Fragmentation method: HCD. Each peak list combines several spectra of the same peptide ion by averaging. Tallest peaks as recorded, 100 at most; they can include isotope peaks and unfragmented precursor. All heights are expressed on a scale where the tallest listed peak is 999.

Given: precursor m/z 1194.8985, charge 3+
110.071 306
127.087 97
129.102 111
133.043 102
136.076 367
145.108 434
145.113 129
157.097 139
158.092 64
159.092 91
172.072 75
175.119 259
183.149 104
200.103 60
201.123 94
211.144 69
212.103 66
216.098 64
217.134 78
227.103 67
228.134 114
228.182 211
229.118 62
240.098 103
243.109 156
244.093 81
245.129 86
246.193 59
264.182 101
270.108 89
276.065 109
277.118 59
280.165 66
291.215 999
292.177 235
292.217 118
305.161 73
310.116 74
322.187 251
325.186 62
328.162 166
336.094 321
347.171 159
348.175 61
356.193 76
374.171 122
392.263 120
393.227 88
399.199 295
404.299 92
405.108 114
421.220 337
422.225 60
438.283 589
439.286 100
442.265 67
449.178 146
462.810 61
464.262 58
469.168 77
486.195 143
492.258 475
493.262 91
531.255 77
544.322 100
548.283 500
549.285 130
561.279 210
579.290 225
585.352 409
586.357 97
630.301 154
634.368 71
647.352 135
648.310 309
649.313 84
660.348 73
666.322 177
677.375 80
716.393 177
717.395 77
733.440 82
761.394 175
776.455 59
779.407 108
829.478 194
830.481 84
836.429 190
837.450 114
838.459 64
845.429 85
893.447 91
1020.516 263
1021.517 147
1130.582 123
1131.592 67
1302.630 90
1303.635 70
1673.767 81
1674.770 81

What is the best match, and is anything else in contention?
[iTRAQ4plex]-FEASSLGYC[Carbamidomethyl]DEVYEDK[iTRAQ4plex]VGDWDLMFFK[iTRAQ4plex] - 0.99

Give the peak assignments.
291.215: y1, 438.283: y2, 585.352: y3, 716.393: y4, 829.478: y5, 1130.582: y7, 1302.630: y9, 837.450: y11++, 292.177: b1, 421.220: b2, 492.258: b3, 579.290: b4, 666.322: b5, 779.407: b6, 836.429: b7, 561.279: b4-H2O, 648.310: b5-H2O, 761.394: b6-H2O, 264.182: a1, 393.227: a2, 464.262: a3, 129.102: internal VG-CO, 157.097: internal VG, 201.123: internal SL, 217.134: internal LM-CO, 229.118: internal EV, 245.129: internal LM, 276.065: internal C[Carbamidomethyl]D, 405.108: internal C[Carbamidomethyl]DE, 544.322: internal DK[iTRAQ4plex]VG, 133.043: imm(C(cam)), 136.076: imm(Y), 159.092: imm(W), 145.108: tag ion, 292.217: y1 M+1, 422.225: b2 M+1, 439.286: y2 M+1, 493.262: b3 M+1, 586.357: y3 M+1, 649.313: b5-H2O M+1, 717.395: y4 M+1, 830.481: y5 M+1, 1131.592: y7 M+1, 1303.635: y9 M+1

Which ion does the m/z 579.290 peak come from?
Peak m/z 579.290 -> b4: the first 4 residues (FEAS), charge 1+.

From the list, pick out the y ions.
y1, y2, y3, y4, y5, y7, y9 and y11.

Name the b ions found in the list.
b1, b2, b3, b4, b5, b6 and b7.